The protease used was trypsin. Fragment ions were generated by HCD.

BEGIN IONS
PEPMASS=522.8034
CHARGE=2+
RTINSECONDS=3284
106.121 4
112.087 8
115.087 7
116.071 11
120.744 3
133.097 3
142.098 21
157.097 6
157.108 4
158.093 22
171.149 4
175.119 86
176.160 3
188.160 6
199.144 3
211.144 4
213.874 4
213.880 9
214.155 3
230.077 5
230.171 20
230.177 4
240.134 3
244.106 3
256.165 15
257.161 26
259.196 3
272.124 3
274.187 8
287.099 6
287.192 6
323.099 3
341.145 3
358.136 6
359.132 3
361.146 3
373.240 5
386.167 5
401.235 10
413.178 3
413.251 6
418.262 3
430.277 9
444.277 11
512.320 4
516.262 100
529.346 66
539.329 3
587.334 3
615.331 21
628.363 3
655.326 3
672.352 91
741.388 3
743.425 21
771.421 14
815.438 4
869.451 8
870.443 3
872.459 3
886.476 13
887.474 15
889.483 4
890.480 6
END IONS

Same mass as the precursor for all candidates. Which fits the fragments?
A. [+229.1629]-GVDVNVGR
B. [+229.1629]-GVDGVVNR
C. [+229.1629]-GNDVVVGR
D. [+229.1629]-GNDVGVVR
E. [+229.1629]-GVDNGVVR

The answer is [+229.1629]-GNDVGVVR, option D. Totals of matched b and y ions: 2 for A, 2 for B, 7 for C, 10 for D and 7 for E.

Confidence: 99%
Peaks accounted for: 112.087 is immonium R-NH3, 157.097 is VG internal, 157.108 is y1-H2O, 158.093 is y1-NH3, 171.149 is VV-CO internal, 175.119 is y1, 199.144 is VV internal, 230.077 is ND internal, 230.171 is cleaved tag, 256.165 is VGV internal, 257.161 is y2-NH3, 259.196 is a1, 272.124 is DVG internal, 274.187 is y2, 287.192 is b1, 373.240 is a2, 386.167 is NDVG internal, 401.235 is b2, 413.251 is y4-NH3, 430.277 is y4, 512.320 is y5-NH3, 516.262 is b3, 529.346 is y5, 587.334 is a4, 615.331 is b4, 655.326 is b5-NH3, 672.352 is b5, 741.388 is y7-NH3, 743.425 is a6, 771.421 is b6